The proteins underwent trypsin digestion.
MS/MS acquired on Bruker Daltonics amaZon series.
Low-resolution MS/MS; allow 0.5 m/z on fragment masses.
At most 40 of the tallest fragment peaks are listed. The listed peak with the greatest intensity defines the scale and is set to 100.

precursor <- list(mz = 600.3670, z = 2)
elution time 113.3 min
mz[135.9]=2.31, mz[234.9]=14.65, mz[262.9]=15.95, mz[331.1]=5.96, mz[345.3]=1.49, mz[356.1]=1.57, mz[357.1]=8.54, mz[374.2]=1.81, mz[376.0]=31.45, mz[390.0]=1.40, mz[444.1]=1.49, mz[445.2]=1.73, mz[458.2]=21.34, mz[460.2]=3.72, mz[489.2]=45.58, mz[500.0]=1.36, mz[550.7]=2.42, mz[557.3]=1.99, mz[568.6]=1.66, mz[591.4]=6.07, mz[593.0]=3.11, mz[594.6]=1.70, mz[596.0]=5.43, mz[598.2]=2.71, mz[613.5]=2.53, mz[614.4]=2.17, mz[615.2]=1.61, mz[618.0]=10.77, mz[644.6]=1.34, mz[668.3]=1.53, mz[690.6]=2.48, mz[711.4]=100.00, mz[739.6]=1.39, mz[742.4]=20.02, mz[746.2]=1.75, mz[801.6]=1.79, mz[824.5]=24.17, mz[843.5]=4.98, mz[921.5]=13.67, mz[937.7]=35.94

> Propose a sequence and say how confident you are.
VYILPGVTPLK (99%)

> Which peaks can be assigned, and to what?
135.9 (imm(Y)) | 234.9 (a2) | 262.9 (b2) | 357.1 (y3) | 376.0 (b3) | 458.2 (y4) | 460.2 (y9-18(2+)) | 489.2 (b4) | 550.7 (y10(2+)) | 591.4 (prec-18(2+)) | 711.4 (y7) | 742.4 (b7) | 824.5 (y8) | 843.5 (b8) | 937.7 (y9)

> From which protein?
Methylenetetrahydrofolate reductase (TOL2_C42200, K0NLC2), residues 214 to 224.

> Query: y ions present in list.
y3, y4, y7, y8, y9 and y10.